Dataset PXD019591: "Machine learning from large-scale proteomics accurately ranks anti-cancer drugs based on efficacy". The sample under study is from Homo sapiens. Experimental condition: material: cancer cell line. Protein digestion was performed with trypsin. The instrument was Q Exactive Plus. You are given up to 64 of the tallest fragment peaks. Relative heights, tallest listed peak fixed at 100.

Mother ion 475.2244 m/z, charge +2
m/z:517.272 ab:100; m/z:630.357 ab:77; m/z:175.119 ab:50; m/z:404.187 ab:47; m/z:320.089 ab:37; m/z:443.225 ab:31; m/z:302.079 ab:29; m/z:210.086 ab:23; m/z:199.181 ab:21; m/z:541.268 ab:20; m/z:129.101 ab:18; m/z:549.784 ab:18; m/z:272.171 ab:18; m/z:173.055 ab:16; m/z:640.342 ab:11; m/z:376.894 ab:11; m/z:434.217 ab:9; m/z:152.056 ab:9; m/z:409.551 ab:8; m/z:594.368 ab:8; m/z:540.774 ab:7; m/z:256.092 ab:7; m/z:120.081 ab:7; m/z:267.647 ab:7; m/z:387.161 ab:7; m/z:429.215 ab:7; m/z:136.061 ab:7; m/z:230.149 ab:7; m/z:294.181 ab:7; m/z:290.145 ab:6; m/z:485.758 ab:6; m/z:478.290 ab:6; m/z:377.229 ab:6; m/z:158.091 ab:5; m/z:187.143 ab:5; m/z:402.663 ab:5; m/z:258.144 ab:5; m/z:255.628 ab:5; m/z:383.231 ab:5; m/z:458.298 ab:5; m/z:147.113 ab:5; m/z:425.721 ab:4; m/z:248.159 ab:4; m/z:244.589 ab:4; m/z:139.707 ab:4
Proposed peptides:
* DGM[Oxidation]IQVDR: 45%
* DM[Oxidation]GIQVDR: 25%
* another sequence or form: 30%
Precursor neutral mass: 948.434 Da
Marked peaks, taking the likeliest candidate:
m/z 517.272: y4
m/z 630.357: y5
m/z 175.119: y1
m/z 320.089: b3
m/z 443.225: prec-CH4SO++
m/z 302.079: b3-H2O
m/z 173.055: b2
m/z 256.092: b3-CH4SO
m/z 290.145: y2
m/z 158.091: y1-NH3